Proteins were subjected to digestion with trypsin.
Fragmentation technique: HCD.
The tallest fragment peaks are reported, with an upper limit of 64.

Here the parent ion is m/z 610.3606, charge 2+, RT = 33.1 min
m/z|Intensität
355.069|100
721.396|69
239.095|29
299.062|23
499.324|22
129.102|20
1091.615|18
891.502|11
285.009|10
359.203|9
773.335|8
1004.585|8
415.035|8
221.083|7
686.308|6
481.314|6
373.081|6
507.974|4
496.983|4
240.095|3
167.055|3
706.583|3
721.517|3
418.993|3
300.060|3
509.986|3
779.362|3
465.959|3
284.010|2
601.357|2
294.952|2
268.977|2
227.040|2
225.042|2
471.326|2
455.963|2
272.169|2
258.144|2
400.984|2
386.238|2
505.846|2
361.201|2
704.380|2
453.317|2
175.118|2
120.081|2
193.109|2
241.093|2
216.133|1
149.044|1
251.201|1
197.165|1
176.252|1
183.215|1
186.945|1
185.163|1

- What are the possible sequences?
  1. KSLGLPGPPTPR, very strong

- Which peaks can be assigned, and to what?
  175.118 [y1 +R], 272.169 [y2 +P], 721.396 [y7], 361.201 [y7 2+], 891.502 [y9 +GL], 1004.585 [y10 +L], 1091.615 [y11 +S], 216.133 [b2 +KS], 386.238 [b4 +LG], 499.324 [b5 +L], 481.314 [b5-H2O], 471.326 [a5], 601.357 [precursor-H2O 2+], 258.144 [int SLG]

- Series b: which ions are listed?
  b2, b4 and b5.

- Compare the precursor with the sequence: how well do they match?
  By calculation the m/z is 610.3615, which means an error of -1.5 ppm.